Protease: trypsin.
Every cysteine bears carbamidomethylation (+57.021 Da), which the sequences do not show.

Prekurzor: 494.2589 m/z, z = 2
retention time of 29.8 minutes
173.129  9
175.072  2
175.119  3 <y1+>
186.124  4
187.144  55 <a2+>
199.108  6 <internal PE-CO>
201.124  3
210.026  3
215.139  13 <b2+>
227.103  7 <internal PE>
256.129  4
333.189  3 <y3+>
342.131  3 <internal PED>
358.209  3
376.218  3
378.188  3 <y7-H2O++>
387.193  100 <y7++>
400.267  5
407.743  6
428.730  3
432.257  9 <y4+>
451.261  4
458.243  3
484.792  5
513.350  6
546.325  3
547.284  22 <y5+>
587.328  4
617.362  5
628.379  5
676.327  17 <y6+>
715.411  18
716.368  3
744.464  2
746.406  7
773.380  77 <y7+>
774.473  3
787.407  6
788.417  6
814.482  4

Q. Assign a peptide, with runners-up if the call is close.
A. TLPEDVSAR 99%

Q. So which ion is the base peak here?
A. At m/z 387.193 the ion is y7++, which denotes the last 7 residues (PEDVSAR), charge 2+.

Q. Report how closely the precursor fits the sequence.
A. m/z calculated: 494.2589. Resulting error: 0.0 ppm.

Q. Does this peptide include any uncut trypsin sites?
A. No missed sites.

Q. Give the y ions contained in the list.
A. y1, y3, y4, y5, y6 and y7.